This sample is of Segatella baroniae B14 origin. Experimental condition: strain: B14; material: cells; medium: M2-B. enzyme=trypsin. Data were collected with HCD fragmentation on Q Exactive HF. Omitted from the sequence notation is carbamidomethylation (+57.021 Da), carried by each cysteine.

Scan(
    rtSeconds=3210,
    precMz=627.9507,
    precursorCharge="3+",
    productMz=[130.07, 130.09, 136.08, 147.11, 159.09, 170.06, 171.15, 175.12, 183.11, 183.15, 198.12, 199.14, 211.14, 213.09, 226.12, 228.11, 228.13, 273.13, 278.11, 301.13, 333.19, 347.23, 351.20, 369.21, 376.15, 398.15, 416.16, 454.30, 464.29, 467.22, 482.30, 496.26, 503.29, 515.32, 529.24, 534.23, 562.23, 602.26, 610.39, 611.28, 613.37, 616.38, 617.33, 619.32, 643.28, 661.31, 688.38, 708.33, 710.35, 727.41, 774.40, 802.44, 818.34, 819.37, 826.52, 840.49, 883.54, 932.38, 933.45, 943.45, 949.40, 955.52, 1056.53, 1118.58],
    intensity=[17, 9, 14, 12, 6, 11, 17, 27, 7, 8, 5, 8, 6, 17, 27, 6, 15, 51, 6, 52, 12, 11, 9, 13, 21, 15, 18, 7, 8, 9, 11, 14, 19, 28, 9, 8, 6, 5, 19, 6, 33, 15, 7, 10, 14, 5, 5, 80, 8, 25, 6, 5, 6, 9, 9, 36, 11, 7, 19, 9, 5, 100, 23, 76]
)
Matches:
1. LNYNNSENPQPDYWK: 99%
Mods: none
Formula: C84H116N22O28
Calculated mass: 1880.8329 Da
Mass error: -1.4 ppm
Share of listed intensity explained: 23%
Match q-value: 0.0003
Organism: Segatella baroniae
Explained peaks:
- y1-NH3, 130.09
- Y immonium, 136.08
- y1, 147.11
- W immonium, 159.09
- b2, 228.13
- y2, 333.19
- int(PDY), 376.15
- y7²⁺, 467.22
- y3, 496.26
- int(PDYW), 562.23
- b5-NH3, 602.26
- y4, 611.28
- y5, 708.33
- y6-NH3, 819.37
- b8-NH3, 932.38
- y7, 933.45
- b8, 949.40
Further peaks fit a co-eluting peptide: HYDINPIIDR [z=2] - y1 175.12, b2 301.13, b3 416.16, b4 529.24, y5 613.37, b5 643.28, y6 727.41, y7 840.49, y8 955.52, y9 1118.58